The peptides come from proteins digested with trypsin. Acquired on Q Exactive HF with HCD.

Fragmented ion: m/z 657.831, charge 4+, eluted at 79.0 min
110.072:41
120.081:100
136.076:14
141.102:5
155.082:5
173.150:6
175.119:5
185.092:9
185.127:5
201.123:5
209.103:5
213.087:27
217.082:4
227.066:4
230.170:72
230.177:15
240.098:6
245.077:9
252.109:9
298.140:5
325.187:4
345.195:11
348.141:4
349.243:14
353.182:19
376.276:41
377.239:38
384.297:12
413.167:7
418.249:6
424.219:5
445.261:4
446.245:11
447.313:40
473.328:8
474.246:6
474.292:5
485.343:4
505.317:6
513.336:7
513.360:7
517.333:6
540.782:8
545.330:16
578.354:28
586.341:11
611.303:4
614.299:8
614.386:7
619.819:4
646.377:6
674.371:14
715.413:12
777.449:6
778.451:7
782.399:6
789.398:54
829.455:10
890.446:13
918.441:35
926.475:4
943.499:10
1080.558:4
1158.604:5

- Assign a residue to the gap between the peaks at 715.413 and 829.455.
  The interval measures 114.042 and matches asparagine (N), residue mass 114.043.

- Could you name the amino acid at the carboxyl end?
  K, lysine.

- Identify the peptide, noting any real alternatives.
  [TMT6plex]-FPAEDEFPDLSAHNNHMAK[TMT6plex]
P(correct): 99%
Close rivals: -

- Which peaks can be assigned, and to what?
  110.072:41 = imm(H)
120.081:100 = imm(F)
136.076:14 = none
141.102:5 = none
155.082:5 = none
173.150:6 = none
175.119:5 = none
185.092:9 = PD-CO internal
185.127:5 = none
201.123:5 = LS internal
209.103:5 = AH internal
213.087:27 = PD internal
217.082:4 = ED-CO internal
227.066:4 = ED-H2O internal
230.170:72 = tag ion
230.177:15 = none
240.098:6 = none
245.077:9 = ED internal
252.109:9 = HN internal
298.140:5 = PAE internal
325.187:4 = none
345.195:11 = none
348.141:4 = none
349.243:14 = a1
353.182:19 = none
376.276:41 = y1
377.239:38 = b1
384.297:12 = none
413.167:7 = PAED internal
418.249:6 = none
424.219:5 = none
445.261:4 = none
446.245:11 = none
447.313:40 = y2
473.328:8 = none
474.246:6 = none
474.292:5 = b2
485.343:4 = none
505.317:6 = none
513.336:7 = none
513.360:7 = none
517.333:6 = a3
540.782:8 = y7^2
545.330:16 = b3
578.354:28 = y3
586.341:11 = none
611.303:4 = y9-NH3^2
614.299:8 = none
614.386:7 = none
619.819:4 = y9^2
646.377:6 = a4
674.371:14 = b4
715.413:12 = y4
777.449:6 = none
778.451:7 = none
782.399:6 = y12^2
789.398:54 = b5
829.455:10 = y5
890.446:13 = a6
918.441:35 = b6
926.475:4 = y6-NH3
943.499:10 = y6
1080.558:4 = y7
1158.604:5 = none

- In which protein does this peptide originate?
  Creatine kinase B-type (CKB, P12277), residues 14 to 32.

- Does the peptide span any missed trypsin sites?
  None present.

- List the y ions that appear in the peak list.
  y1, y2, y3, y4, y5, y6, y7, y9 and y12.

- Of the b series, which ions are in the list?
  b1, b2, b3, b4, b5 and b6.